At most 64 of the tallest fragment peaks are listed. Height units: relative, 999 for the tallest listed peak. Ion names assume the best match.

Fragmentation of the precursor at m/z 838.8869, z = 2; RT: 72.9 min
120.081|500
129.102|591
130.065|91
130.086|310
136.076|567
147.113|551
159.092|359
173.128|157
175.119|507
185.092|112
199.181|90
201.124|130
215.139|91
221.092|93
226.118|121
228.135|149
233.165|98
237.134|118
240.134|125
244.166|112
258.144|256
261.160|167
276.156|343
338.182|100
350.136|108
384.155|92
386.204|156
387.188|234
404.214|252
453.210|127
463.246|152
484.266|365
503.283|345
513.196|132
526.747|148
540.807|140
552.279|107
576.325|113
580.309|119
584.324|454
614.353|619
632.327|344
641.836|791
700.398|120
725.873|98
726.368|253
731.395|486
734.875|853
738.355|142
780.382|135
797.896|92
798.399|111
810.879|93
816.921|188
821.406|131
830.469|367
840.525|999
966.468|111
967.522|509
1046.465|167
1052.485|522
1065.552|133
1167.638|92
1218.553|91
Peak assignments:
m/z 147.113: y1 +K
m/z 276.156: y2 +E
m/z 404.214: y3 +Q
m/z 503.283: y4 +V
m/z 632.327: y5 +E
m/z 731.395: y6 +V
m/z 830.469: y7 +V
m/z 967.522: y8 +H
m/z 484.266: y8++
m/z 540.807: y9++ +I
m/z 1167.638: y10 +S
m/z 584.324: y10++
m/z 641.836: y11++ +D
m/z 734.875: y12++ +W
m/z 129.102: y1-H2O
m/z 130.086: y1-NH3
m/z 258.144: y2-H2O
m/z 386.204: y3-H2O
m/z 387.188: y3-NH3
m/z 725.873: y12-H2O++
m/z 726.368: y12-NH3++
m/z 173.128: internal SI-CO
m/z 201.124: internal SI
m/z 228.135: internal VQ
m/z 237.134: internal HV
m/z 338.182: internal SIH
m/z 453.210: internal DSIH
m/z 159.092: imm(W)
Plausible peptides: {"GC(triox)WDSIHVVEVQEK": "high, 90%"}
Mods: trioxidation on C2 | Calculated monoisotopic mass: 1675.7512 Da | Mass error: +4.8 ppm | Precursor neutral mass: 1675.759 Da

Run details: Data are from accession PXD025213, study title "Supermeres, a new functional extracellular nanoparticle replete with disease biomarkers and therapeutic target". Sample organism: Homo sapiens. Ultracentrifugation and iodixanol gradient isolation, RIPA lysis, SDS-PAGE gel run-in, in-gel trypsin digestion, C18 nanoLC 180 min gradient, Q Exactive Plus data-dependent MS/MS. Cleavage enzyme: trypsin. Recorded with HCD fragmentation (instrument: Q Exactive Plus).